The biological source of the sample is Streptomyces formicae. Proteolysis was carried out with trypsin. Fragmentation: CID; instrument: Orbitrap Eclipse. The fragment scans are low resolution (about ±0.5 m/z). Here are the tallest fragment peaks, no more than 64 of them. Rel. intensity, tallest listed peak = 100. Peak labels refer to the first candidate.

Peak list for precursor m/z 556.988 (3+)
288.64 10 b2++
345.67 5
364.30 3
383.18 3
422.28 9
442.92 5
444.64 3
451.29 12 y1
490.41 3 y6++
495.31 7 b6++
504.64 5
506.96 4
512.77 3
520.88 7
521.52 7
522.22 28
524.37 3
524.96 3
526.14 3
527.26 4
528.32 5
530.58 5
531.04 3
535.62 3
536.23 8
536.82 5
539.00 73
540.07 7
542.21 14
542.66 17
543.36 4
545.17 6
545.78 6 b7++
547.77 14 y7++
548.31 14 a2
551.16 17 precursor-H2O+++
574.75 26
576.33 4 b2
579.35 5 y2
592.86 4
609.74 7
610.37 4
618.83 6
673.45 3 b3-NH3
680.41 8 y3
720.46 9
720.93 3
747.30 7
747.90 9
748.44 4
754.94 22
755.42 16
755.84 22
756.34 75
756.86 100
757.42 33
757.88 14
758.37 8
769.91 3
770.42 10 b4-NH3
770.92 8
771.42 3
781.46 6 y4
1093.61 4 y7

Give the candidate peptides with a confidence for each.
(+304.21)-RDNPTTTQK(+304.21) (99%)

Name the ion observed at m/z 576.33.
m/z 576.33 = b2; the first 2 residues (RD), charge 1+.